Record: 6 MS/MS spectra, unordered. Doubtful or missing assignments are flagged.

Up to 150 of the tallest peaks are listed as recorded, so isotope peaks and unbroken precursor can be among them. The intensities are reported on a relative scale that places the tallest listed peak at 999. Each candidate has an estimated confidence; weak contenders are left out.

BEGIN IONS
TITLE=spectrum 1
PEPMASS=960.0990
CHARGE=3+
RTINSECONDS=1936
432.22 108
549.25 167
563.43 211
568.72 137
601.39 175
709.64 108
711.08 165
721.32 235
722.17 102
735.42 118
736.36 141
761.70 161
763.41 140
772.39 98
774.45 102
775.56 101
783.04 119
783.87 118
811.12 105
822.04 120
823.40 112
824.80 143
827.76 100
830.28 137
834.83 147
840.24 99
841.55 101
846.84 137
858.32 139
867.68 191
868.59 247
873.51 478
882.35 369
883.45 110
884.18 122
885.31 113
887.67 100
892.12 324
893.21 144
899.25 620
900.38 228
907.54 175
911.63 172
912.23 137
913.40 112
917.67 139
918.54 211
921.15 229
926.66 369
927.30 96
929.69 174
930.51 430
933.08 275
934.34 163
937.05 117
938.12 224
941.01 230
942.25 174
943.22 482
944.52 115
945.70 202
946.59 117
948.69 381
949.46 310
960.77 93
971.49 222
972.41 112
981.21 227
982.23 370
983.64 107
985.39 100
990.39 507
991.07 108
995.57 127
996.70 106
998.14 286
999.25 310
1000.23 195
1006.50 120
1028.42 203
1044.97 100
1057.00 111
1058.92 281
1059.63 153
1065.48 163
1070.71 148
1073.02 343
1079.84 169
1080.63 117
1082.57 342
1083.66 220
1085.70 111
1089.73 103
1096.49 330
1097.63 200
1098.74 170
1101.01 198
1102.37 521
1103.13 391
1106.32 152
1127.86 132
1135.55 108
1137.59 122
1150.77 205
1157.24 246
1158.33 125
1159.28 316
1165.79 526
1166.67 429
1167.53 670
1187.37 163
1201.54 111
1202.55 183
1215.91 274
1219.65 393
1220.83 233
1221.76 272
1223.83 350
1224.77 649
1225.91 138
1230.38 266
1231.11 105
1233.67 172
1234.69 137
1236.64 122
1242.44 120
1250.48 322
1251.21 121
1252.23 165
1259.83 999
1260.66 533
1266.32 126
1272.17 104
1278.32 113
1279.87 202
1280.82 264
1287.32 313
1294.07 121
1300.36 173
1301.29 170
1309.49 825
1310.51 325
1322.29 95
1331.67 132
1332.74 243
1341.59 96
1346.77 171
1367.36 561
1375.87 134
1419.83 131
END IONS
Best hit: TC[Carbamidomethyl]VADESHAGC[Propionamide]EKSLHTLFGDELC[Carbamidomethyl]K
Estimated confidence: 0.70
Other contenders: another sequence or form, probability 0.30
What each peak is:
432.22 b_4
549.25 y_4
721.32 y_6
722.17 y_6 isotope
763.41 b_7
882.35 b_8-H2O
883.45 b_8-H2O isotope
899.25 b_16^2
971.49 b_9
972.41 b_9 isotope
990.39 y_17^2
1028.42 b_10
1082.57 y_9
1083.66 y_9 isotope
1102.37 y_19^2
1165.79 b_21^2
1202.55 b_11 or y_10-NH3
1219.65 y_10
1220.83 y_10 isotope
1223.83 y_21^2
1259.83 y_22^2
1309.49 y_23^2
1332.74 y_11
1419.83 y_12

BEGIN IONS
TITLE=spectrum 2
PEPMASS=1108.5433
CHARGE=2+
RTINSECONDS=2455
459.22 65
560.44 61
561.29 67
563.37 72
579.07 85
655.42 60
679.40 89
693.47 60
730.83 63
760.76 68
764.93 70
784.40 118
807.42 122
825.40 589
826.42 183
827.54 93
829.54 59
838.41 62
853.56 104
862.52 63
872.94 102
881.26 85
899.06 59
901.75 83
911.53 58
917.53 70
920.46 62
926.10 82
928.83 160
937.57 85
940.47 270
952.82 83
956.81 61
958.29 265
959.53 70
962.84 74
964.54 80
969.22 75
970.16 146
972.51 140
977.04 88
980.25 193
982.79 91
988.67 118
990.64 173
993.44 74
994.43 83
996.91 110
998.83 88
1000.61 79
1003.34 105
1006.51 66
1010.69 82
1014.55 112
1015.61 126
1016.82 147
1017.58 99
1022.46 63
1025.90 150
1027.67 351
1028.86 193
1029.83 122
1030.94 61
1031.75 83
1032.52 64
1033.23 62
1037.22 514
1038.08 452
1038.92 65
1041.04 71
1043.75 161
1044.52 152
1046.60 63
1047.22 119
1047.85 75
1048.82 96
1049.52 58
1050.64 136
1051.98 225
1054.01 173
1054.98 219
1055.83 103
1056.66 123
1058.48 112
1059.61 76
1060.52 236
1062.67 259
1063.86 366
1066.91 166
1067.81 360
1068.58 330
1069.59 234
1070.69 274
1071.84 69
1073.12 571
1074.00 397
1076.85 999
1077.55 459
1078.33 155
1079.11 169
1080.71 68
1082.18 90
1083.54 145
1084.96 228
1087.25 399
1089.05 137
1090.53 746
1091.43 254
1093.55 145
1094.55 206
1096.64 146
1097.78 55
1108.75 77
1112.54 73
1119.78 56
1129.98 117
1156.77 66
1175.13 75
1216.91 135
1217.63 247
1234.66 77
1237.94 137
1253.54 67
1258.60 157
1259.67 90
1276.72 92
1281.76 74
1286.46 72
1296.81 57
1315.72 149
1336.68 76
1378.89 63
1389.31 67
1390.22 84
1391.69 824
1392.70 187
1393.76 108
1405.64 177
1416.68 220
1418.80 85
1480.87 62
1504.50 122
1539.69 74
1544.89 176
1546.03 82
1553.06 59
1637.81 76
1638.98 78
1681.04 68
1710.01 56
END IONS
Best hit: ATEEQLKTVM[Oxidation]EN[Deamidated]FVAFVDK
Estimated confidence: 0.98
What each peak is:
561.29 y_5-H2O
655.42 b_6-NH3
807.42 y_7-H2O
825.40 y_7
826.42 y_7 isotope
829.54 y_14^2
940.47 y_8
1000.61 b_9
1022.46 y_17^2
1073.12 y_18^2
1258.60 b_11-H2O
1259.67 b_11-H2O isotope
1276.72 b_11
1315.72 y_11
1391.69 b_12
1392.70 b_12 isotope
1416.68 y_12
1544.89 y_13
1546.03 y_13 isotope
1637.81 b_14
1638.98 b_14 isotope

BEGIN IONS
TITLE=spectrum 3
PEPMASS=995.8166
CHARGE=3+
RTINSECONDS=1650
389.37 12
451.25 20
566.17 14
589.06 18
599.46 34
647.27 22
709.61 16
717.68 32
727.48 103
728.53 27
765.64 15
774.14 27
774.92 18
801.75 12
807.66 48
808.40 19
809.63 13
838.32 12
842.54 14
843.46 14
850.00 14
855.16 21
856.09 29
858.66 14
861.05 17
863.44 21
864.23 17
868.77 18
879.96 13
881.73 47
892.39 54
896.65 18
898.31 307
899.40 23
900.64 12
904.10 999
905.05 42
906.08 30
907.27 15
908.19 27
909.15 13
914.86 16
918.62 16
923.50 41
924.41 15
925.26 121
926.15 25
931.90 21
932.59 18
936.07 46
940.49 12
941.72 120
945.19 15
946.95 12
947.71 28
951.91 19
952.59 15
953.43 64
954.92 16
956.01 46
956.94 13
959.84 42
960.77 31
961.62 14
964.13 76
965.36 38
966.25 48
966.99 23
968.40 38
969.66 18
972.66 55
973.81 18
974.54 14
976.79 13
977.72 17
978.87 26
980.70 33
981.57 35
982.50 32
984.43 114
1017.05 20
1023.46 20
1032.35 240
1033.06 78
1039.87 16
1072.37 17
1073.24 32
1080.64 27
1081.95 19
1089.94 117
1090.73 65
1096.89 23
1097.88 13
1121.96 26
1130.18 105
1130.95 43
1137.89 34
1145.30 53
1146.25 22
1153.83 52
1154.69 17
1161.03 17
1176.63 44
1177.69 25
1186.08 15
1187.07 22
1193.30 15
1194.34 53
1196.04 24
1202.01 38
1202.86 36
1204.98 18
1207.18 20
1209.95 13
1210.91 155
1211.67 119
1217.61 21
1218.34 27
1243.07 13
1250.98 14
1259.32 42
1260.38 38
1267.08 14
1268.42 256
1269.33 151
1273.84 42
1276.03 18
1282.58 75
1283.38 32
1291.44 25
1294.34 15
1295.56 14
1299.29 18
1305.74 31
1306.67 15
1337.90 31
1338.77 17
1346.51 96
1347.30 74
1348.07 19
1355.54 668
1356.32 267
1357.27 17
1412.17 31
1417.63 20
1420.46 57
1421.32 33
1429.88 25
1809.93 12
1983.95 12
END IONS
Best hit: no reliable match

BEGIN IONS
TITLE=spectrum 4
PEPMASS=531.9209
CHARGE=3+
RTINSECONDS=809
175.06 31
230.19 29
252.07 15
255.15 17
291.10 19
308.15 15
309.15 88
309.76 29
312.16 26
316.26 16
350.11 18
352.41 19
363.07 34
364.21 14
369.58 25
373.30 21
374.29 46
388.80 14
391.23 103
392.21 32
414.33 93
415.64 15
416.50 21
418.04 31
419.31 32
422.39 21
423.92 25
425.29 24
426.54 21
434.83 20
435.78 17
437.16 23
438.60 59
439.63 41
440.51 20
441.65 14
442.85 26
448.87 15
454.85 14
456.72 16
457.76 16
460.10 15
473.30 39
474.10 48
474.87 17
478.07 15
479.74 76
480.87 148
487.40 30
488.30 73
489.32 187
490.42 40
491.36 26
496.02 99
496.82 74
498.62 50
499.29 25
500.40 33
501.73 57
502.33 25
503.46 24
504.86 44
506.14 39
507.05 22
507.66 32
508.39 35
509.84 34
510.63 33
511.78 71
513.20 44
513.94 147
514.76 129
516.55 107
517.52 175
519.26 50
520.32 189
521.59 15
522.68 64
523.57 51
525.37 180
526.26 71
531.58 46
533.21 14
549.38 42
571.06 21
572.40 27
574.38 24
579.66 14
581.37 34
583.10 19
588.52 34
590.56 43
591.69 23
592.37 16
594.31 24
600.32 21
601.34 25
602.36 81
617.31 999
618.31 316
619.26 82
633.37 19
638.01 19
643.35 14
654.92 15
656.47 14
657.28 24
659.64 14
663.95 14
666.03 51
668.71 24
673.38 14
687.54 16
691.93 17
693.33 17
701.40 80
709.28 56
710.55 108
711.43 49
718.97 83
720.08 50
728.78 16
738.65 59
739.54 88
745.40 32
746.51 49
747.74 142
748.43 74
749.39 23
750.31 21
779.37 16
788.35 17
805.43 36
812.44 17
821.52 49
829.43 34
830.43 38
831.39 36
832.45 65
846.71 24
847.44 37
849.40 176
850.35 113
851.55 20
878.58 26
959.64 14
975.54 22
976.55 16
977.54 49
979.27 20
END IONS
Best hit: VGTRC[Propionamide]C[Carbamidomethyl]TKPESER
Estimated confidence: 0.90
What each peak is:
175.06 y_1
230.19 a_3
309.15 y_5^2
391.23 y_3
392.21 y_3 isotope
414.33 b_4
489.32 b_8^2
520.32 y_4
602.36 b_10^2
617.31 y_5
618.31 y_5 isotope
710.55 b_12^2 or y_11-H2O^2
745.40 y_6
747.74 y_12^2
849.40 b_7
850.35 b_7 isotope
977.54 b_8

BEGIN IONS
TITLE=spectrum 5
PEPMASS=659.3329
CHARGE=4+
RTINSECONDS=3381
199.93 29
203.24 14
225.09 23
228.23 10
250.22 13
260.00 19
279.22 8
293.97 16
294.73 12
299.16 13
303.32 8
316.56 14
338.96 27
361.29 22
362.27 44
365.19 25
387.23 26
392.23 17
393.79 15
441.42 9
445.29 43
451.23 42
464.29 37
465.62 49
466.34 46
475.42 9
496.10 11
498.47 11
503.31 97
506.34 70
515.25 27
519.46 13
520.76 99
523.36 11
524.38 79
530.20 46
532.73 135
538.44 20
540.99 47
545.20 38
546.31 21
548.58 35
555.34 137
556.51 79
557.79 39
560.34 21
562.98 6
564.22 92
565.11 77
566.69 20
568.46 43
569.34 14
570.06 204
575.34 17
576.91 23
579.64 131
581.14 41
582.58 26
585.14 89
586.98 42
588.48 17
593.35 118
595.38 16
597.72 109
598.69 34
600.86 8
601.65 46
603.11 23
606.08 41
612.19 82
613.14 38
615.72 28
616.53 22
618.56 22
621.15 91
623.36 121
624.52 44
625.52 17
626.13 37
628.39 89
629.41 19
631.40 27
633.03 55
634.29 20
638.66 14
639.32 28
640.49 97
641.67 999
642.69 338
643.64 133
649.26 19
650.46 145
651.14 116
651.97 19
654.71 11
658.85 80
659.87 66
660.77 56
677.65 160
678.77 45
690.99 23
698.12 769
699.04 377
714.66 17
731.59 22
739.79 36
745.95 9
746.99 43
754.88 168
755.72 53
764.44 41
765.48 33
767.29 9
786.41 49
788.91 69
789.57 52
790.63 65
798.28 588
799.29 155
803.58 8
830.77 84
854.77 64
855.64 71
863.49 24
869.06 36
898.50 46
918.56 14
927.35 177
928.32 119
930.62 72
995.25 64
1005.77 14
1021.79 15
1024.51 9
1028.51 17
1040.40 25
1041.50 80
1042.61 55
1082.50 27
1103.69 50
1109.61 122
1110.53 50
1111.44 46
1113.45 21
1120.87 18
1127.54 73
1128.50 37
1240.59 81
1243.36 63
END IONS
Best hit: M[Oxidation]PC[Carbamidomethyl]TE[Methyl]DYLSLILNRLC[Carbamidomethyl]VLHEK
Estimated confidence: 0.60
Other contenders: M[Oxidation]PC[Carbamidomethyl]TED[Methyl]YLSLILNRLC[Carbamidomethyl]VLHEK, probability 0.30
The fragments leave the site open.
What each peak is (top candidate):
503.31 y_12^3
520.76 b_8^2
564.22 b_9^2 or y_14-H2O^3
570.06 y_14^3
585.14 y_9^2
621.15 b_10^2 or a_5
641.67 y_10^2
677.65 b_11^2
698.12 y_11^2
754.88 y_12^2
798.28 y_13^2
898.50 y_7
927.35 b_7
928.32 b_7 isotope
1040.40 b_8
1127.54 b_9
1128.50 b_9 isotope
1240.59 b_10

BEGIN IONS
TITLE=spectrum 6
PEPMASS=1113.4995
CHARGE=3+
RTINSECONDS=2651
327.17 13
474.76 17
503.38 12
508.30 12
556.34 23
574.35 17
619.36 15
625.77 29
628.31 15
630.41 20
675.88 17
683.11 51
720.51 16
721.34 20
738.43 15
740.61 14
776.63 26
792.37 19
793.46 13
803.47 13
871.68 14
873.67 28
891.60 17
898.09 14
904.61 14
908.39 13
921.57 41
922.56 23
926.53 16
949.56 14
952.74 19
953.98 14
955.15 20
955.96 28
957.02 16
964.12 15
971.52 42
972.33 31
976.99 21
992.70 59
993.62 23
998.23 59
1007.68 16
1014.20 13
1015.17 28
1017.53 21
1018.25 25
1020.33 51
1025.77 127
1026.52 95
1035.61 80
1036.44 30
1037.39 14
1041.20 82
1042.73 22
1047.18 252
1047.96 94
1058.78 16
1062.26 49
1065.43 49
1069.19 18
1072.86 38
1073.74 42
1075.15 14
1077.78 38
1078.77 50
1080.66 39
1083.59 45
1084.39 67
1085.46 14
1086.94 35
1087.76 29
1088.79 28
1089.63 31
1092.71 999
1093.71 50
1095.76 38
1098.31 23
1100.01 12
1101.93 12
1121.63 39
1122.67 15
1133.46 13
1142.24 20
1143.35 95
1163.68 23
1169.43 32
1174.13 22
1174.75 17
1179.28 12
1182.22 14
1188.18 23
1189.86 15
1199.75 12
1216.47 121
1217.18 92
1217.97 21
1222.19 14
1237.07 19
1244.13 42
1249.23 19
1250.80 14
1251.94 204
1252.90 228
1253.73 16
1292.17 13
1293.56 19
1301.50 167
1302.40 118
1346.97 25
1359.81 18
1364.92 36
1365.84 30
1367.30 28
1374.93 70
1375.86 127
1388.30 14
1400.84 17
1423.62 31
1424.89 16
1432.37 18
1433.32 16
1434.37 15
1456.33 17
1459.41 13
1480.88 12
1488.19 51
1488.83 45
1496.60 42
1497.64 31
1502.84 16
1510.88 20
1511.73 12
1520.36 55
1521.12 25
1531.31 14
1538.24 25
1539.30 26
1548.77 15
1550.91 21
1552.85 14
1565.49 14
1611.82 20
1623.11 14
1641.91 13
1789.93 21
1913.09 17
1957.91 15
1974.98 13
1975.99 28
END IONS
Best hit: TVM[Oxidation]ENFVAFVDKC[Carbamidomethyl]C[Carbamidomethyl]AADDKEAC[Propionamide]FAVEGPK
Estimated confidence: 0.55
Other contenders: another sequence or form, probability 0.45
What each peak is:
971.52 y_17^2
1026.52 y_18-H2O^2 or b_27-H2O^3
1035.61 y_18^2
1041.20 y_27-H2O^3 or y_27-NH3^3
1047.18 y_27^3
1092.71 y_19^2
1121.63 y_10
1122.67 y_10 isotope
1174.13 b_20^2
1216.47 y_21^2
1251.94 y_22^2
1301.50 y_23^2
1550.91 y_14

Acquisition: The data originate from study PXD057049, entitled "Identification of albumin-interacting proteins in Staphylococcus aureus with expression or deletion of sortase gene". Species: Staphylococcus aureus. Sample conditions: genotype: srtA deletion; treatment: albumin bait; extract: albumin pull-down. Proteins were proteolysed with trypsin. How were the spectra acquired? On LTQ Orbitrap Elite, using CID. MS2 resolution: low (0.5 m/z tolerance).